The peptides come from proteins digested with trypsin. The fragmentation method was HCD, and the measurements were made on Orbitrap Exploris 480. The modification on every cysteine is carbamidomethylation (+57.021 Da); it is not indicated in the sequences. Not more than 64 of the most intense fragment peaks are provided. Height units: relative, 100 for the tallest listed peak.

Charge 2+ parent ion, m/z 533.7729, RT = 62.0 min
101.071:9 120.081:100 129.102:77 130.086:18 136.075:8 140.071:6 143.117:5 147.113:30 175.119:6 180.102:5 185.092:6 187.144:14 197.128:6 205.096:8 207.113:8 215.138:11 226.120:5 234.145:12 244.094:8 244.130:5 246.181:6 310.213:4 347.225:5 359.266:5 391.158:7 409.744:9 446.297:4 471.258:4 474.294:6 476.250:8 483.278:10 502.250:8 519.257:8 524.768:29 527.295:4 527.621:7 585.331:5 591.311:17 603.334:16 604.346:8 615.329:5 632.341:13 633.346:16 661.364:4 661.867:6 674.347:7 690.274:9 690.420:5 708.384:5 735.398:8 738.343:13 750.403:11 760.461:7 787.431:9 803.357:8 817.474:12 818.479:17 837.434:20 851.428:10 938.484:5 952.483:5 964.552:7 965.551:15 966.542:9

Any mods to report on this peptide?
No, none.

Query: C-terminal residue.
Lysine (K).

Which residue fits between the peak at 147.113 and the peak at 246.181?
A difference of 99.068 is observed; it matches valine (V), residue mass 99.068.

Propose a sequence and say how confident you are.
QTSFEDLVK
Certainty: almost certain
Alternative assignments: none found

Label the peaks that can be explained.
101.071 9 a1
120.081 100 imm F
129.102 77 y1-H2O
130.086 18 y1-NH3
136.075 8 ?
140.071 6 ?
143.117 5 ?
147.113 30 y1
175.119 6 ?
180.102 5 ?
185.092 6 ?
187.144 14 ?
197.128 6 ?
205.096 8 ?
207.113 8 ?
215.138 11 ?
226.120 5 ?
234.145 12 ?
244.094 8 ?
244.130 5 ?
246.181 6 y2
310.213 4 ?
347.225 5 ?
359.266 5 y3
391.158 7 ?
409.744 9 ?
446.297 4 ?
471.258 4 ?
474.294 6 y4
476.250 8 ?
483.278 10 ?
502.250 8 ?
519.257 8 ?
524.768 29 prec-H2O 2+
527.295 4 ?
527.621 7 ?
585.331 5 ?
591.311 17 ?
603.334 16 y5
604.346 8 ?
615.329 5 ?
632.341 13 ?
633.346 16 ?
661.364 4 ?
661.867 6 ?
674.347 7 ?
690.274 9 b6-H2O
690.420 5 ?
708.384 5 ?
735.398 8 ?
738.343 13 ?
750.403 11 y6
760.461 7 ?
787.431 9 ?
803.357 8 b7-H2O
817.474 12 ?
818.479 17 ?
837.434 20 y7
851.428 10 ?
938.484 5 y8
952.483 5 ?
964.552 7 ?
965.551 15 ?
966.542 9 ?
Probable co-eluting peptide: KFGEGIFGADKVLSK (3+), giving y2 = 234.145 | y4 = 446.297 | b5 = 519.257 | b6 = 632.341 | y7 = 760.461 | y8 = 817.474 | y9 = 964.552